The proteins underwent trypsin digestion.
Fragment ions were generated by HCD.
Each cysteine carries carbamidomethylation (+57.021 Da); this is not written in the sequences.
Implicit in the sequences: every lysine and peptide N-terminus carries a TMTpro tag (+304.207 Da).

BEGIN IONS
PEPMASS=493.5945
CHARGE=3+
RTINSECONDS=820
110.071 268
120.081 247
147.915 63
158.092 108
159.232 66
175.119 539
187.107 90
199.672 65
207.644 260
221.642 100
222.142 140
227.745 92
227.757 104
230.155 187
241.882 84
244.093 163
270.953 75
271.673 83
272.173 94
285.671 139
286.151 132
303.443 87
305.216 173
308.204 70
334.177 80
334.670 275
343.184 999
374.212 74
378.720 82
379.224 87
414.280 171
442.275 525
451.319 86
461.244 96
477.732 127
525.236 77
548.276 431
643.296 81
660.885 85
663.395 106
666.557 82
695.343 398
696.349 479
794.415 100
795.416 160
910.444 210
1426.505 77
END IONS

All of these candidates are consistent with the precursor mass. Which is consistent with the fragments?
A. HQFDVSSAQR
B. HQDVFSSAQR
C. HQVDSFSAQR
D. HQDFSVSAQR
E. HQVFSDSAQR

Option: B; peptide: HQDVFSSAQR.

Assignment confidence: secure
Assignments:
- imm H, 110.071
- imm F, 120.081
- y1-17, 158.092
- y1, 175.119
- b1(2+), 221.642
- int QD, 244.093
- b2(2+), 285.671
- y2-17, 286.151
- intact tag, 305.216
- b3-18(2+), 334.177
- b3-17(2+), 334.670
- b3(2+), 343.184
- y3, 374.212
- a1, 414.280
- b1, 442.275
- y4, 461.244
- y5, 548.276
- y6, 695.343
- y7, 794.415